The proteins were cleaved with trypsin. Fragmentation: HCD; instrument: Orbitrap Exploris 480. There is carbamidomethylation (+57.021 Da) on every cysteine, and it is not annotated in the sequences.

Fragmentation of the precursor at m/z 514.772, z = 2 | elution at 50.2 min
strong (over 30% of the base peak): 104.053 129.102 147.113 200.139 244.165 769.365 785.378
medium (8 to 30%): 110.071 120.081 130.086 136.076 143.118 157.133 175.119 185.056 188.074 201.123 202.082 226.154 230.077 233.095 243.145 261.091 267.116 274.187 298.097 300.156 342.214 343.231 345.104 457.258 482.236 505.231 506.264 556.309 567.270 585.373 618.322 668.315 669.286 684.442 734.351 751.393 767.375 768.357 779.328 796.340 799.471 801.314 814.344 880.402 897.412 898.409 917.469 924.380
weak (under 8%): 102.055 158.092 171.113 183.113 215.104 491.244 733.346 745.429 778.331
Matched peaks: y1 = 147.113, y2 = 244.165, y3 = 343.231, y5 = 585.373, y6 = 684.442, y7 = 799.471, y8(2+) = 457.258, b2 = 230.077, b3 = 345.104, b7 = 785.378, y1-H2O = 129.102, y1-NH3 = 130.086, y2-H2O = 226.154, b6-NH3 = 669.286, b7-H2O = 767.375, b7-NH3 = 768.357, a2 = 202.082, internal VNK = 342.214
Top hit: DNDVNKVPK
Probability: 99%
PTMs: none
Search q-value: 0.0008
Precursor neutral mass: 1027.529 Da
Specificity: one end was not made by the enzyme
Residues whose order the peaks leave open: N5-K6